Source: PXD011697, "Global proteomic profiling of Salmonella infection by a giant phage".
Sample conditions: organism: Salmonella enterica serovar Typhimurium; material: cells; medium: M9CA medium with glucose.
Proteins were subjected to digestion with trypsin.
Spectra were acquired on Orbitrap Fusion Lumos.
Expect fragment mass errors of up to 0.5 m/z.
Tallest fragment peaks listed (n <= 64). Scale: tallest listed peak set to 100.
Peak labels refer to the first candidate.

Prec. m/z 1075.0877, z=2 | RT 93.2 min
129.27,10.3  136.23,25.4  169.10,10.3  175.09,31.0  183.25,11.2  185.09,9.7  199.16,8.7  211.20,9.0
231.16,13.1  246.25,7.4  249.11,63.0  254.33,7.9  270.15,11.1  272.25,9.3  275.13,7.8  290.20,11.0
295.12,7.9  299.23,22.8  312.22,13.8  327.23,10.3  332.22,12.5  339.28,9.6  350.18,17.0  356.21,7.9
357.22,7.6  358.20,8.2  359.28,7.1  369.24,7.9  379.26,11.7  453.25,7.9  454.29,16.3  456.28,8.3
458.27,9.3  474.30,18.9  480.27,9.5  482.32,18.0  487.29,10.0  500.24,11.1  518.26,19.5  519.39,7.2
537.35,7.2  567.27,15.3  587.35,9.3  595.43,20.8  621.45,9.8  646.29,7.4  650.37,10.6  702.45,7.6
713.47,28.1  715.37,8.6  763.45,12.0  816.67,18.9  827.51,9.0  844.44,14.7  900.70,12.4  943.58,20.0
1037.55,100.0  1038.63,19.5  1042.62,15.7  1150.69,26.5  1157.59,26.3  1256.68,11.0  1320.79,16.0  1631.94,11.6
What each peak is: 1037.55 (y9) | 249.11 (b2) | 175.09 (y1) | 713.47 (y6) | 1150.69 (y10) | 518.26 (b5) | 1038.63 (y9 isotope) | 816.67 (y15++) | 350.18 (b3) | 1320.79 (y12) | 231.16 (b2-H2O) | 332.22 (b3-H2O) | 900.70 (y17++) | 1631.94 (y15) | 500.24 (b5-H2O) | 487.29 (y4) | 587.35 (a6) | 827.51 (y7) | 702.45 (y13-H2O++) | 246.25 (y2) | 519.39 (b5 isotope) | 359.28 (y3)
Candidate: M(+15.99)TTPAPLTGLLPLNPEQLAR - 99%
Modifications: oxidation on M1
Monoisotopic mass: 2148.1613 Da
Precursor error: -0.2 ppm
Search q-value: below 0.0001
Measured neutral mass: 2148.161 Da
Stretches of unproven order: M1-T2, P4-A5, P6-T8, G9-L10, P12-L13, P15-E16